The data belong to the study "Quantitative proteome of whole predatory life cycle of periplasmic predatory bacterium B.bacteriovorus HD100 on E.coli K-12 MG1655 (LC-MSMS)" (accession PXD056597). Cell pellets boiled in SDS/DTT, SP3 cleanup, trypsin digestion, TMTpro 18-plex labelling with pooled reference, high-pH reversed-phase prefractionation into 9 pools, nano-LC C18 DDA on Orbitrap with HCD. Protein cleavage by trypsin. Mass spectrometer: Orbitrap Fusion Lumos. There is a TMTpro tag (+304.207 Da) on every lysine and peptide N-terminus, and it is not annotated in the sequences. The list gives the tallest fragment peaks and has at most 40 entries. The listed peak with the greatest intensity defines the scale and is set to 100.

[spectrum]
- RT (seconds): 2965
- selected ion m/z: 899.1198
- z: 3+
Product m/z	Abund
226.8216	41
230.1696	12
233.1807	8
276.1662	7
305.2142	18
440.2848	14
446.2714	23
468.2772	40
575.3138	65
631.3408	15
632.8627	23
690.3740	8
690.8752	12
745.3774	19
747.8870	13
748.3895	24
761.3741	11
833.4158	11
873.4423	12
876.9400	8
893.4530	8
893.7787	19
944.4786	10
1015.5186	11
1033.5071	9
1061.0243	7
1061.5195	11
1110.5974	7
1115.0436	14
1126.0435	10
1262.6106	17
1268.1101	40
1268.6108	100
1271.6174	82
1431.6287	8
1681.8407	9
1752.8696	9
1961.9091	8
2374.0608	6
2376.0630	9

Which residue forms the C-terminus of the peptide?
It is arginine (R).

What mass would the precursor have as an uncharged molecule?
Applying (m/z − 1.00728) × 3 yields 2694.338 Da.

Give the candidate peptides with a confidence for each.
YYNQAAADDDKAADEAVTR, almost certain, 99%

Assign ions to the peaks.
276.1662 -> y2, 305.2142 -> cleaved tag, 440.2848 -> a1, 446.2714 -> y4, 468.2772 -> b1, 575.3138 -> y5, 631.3408 -> b2, 632.8627 -> y9^2, 690.3740 -> y10^2, 690.8752 -> y10^2 iso1, 745.3774 -> b3, 747.8870 -> y11^2, 761.3741 -> y7, 873.4423 -> b4, 944.4786 -> b5, 1015.5186 -> b6, 1061.0243 -> b14^2, 1061.5195 -> b14^2 iso1, 1431.6287 -> b10

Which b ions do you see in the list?
b1, b2, b3, b4, b5, b6, b10 and b14.